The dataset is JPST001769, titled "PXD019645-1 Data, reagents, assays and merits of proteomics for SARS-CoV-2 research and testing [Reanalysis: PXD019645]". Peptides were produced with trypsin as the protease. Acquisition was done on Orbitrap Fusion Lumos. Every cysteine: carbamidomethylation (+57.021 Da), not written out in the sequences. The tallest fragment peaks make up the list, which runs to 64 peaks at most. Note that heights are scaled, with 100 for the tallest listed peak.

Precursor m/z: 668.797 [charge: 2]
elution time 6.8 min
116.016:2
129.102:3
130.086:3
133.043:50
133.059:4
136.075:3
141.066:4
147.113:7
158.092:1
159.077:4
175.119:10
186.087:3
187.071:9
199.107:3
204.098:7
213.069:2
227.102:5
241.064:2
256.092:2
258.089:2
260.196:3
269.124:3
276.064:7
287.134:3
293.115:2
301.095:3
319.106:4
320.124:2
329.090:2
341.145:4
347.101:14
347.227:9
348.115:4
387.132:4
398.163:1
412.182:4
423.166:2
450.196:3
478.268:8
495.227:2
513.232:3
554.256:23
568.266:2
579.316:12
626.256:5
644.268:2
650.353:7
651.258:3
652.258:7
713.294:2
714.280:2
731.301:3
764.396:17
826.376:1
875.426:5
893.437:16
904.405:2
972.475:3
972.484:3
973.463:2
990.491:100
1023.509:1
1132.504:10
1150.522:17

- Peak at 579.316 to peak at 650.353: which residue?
  With a residue mass of 71.037, alanine (A) matches the gap of 71.037.

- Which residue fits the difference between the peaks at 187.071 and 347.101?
  The interval measures 160.030 and matches cysteine (C) with carbamidomethylation, residue mass 160.031.

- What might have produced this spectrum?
  ADCPENATMSLK
Reliability: secure, 99%
Other candidates: nothing close

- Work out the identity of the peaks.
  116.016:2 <n/a>
129.102:3 <y1-H2O>
130.086:3 <y1-NH3>
133.043:50 <immonium C(cam)>
133.059:4 <n/a>
136.075:3 <n/a>
141.066:4 <n/a>
147.113:7 <y1>
158.092:1 <int. NA-CO>
159.077:4 <a2>
175.119:10 <n/a>
186.087:3 <int. NA>
187.071:9 <b2>
199.107:3 <int. PE-CO>
204.098:7 <n/a>
213.069:2 <n/a>
227.102:5 <int. PE>
241.064:2 <n/a>
256.092:2 <n/a>
258.089:2 <int. CP>
260.196:3 <y2>
269.124:3 <int. NAT-H2O>
276.064:7 <int. DC>
287.134:3 <int. NAT>
293.115:2 <n/a>
301.095:3 <n/a>
319.106:4 <a3>
320.124:2 <int. TMS>
329.090:2 <b3-H2O>
341.145:4 <int. PEN>
347.101:14 <b3>
347.227:9 <y3>
348.115:4 <n/a>
387.132:4 <int. CPE>
398.163:1 <n/a>
412.182:4 <int. PENA>
423.166:2 <n/a>
450.196:3 <n/a>
478.268:8 <y4>
495.227:2 <n/a>
513.232:3 <int. PENAT>
554.256:23 <n/a>
568.266:2 <n/a>
579.316:12 <y5>
626.256:5 <n/a>
644.268:2 <int. PENATM>
650.353:7 <y6>
651.258:3 <n/a>
652.258:7 <n/a>
713.294:2 <n/a>
714.280:2 <n/a>
731.301:3 <n/a>
764.396:17 <y7>
826.376:1 <n/a>
875.426:5 <y8-H2O>
893.437:16 <y8>
904.405:2 <n/a>
972.475:3 <n/a>
972.484:3 <y9-H2O>
973.463:2 <y9-NH3>
990.491:100 <y9>
1023.509:1 <n/a>
1132.504:10 <y10-H2O>
1150.522:17 <y10>

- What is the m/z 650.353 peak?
  What appears at m/z 650.353 is y6, namely the last 6 residues (ATMSLK), charge 1+.

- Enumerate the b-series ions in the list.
  b2 and b3.